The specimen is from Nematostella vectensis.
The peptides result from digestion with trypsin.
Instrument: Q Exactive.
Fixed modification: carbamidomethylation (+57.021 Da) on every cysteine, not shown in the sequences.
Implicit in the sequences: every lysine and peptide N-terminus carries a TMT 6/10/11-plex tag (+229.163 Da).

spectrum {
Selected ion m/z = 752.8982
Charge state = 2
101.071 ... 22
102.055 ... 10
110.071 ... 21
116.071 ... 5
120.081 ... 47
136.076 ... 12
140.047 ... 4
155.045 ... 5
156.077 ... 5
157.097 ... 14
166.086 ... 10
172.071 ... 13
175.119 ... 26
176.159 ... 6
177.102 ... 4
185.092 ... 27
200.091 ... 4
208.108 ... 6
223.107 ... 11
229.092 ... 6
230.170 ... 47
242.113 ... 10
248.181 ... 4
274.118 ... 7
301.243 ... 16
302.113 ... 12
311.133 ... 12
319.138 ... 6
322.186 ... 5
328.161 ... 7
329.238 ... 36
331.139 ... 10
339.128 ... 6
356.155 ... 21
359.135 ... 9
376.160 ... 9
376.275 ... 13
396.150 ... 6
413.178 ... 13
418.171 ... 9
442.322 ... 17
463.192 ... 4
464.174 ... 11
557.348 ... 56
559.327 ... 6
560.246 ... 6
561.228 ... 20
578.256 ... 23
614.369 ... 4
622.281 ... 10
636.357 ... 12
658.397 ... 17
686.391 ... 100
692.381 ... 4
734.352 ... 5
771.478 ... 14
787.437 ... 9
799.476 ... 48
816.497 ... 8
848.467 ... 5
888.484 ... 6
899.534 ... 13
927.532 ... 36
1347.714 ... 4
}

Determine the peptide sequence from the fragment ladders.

The neutral mass is 1503.782 Da for the 2+ precursor at m/z 752.8982.

Beginning at water plus a proton (19.018), read the y ions from the C-terminus:
y1 166.086: +147.068 = F
y2 223.107: +57.021 = G
y? 578.256: +355.149 = an unread stretch
Gap from the last y ion to MH+: 926.53 = an unread stretch

Take a proton (1.007) as the start and read the b series from the N-terminus:
b1 329.238: +328.231 = V with the terminal +229.16
b2 442.322: +113.084 = L/I
b3 557.348: +115.026 = D
b4 686.391: +129.043 = E
b5 799.476: +113.085 = L/I
b6 927.532: +128.056 = Q

Putting the steps together: VLDELQ{355.149}GF. This is not a full sequence. L stands for leucine or isoleucine, which have the same mass.

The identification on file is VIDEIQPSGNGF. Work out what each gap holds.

Gap 355.149 -> PSGN (355.149)
Total: 1503.777 Da calculated, 1503.782 Da from the precursor.

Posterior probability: 0.99
Matched peaks:
* 166.086 = y1
* 223.107 = y2
* 578.256 = y6
* 329.238 = b1
* 442.322 = b2
* 557.348 = b3
* 686.391 = b4
* 799.476 = b5
* 927.532 = b6
* 319.138 = y3-H2O
* 376.160 = y4-H2O
* 463.192 = y5-H2O
* 464.174 = y5-NH3
* 560.246 = y6-H2O
* 561.228 = y6-NH3
* 301.243 = a1
* 658.397 = a4
* 771.478 = a5
* 899.534 = a6
* 157.097 = internal PS-CO
* 172.071 = internal GN
* 185.092 = internal PS
* 229.092 = internal GNG
* 242.113 = internal PSG
* 356.155 = internal PSGN
* 413.178 = internal PSGNG
* 101.071 = imm. Q
* 102.055 = imm. E
* 120.081 = imm. F
* 230.170 = intact tag